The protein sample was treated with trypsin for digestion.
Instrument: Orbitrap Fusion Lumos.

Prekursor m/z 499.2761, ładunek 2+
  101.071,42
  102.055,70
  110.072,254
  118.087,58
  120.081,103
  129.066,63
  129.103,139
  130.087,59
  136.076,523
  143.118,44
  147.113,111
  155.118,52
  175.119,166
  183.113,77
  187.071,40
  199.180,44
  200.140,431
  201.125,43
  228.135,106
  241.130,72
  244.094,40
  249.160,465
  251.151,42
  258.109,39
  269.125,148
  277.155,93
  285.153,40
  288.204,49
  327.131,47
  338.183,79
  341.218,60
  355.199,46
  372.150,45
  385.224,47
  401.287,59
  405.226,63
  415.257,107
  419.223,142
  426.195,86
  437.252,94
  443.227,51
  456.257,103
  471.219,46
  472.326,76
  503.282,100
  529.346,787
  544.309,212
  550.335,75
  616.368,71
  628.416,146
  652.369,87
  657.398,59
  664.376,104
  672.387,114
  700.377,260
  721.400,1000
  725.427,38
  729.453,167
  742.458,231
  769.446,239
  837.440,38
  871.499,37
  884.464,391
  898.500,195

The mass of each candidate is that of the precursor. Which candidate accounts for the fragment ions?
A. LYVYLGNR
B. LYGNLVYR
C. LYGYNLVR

Pick B, LYGNLVYR. Compare the matched b and y ions: 5 for A, 8 for B and 5 for C.

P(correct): 0.99
Peaks accounted for:
imm(Y): 136.076
y1: 175.119
a2: 249.160
b2: 277.155
y2: 338.183
y3: 437.252
y4: 550.335
y5: 664.376
y6: 721.400
y7: 884.464